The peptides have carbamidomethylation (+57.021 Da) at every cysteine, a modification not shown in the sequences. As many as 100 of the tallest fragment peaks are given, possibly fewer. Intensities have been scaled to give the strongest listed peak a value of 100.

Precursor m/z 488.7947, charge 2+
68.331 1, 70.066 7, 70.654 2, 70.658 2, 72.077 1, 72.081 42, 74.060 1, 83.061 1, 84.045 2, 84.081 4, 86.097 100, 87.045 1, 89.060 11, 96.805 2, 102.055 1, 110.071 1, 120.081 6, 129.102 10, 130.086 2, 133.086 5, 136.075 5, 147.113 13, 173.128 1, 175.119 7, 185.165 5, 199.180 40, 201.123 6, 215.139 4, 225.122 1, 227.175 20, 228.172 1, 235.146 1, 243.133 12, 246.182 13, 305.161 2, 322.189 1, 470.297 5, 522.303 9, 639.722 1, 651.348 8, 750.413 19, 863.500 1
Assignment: LLVESLFR (almost certain)
Calculated mass: 975.5753 Da
Precursor mass error: -0.5 ppm
Share of listed intensity explained: 70%
Backbone bonds with an ion: 6 of 7
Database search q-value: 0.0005
Stretches of unproven order: S5-L6
Marked peaks: 72.08 [V immonium], 84.05 [E-18 immonium], 86.10 [L/I immonium], 102.06 [E immonium], 120.08 [F immonium], 173.13 [internal SL-28], 175.12 [y1], 199.18 [a2], 201.12 [internal SL], 227.18 [b2], 305.16 [y2-17], 322.19 [y2], 522.30 [y4], 651.35 [y5], 750.41 [y6], 863.50 [y7]

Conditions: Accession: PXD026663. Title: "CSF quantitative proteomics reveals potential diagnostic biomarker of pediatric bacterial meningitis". This one is from Homo sapiens. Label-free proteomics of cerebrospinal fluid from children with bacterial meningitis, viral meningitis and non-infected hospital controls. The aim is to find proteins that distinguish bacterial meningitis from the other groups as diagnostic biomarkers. Experimental condition: material: cerebrospinal fluid. Peptides were generated by digestion with trypsin. Instrument: Q Exactive. Where isotope peaks gave a fragment's charge, it was converted to its singly charged m/z.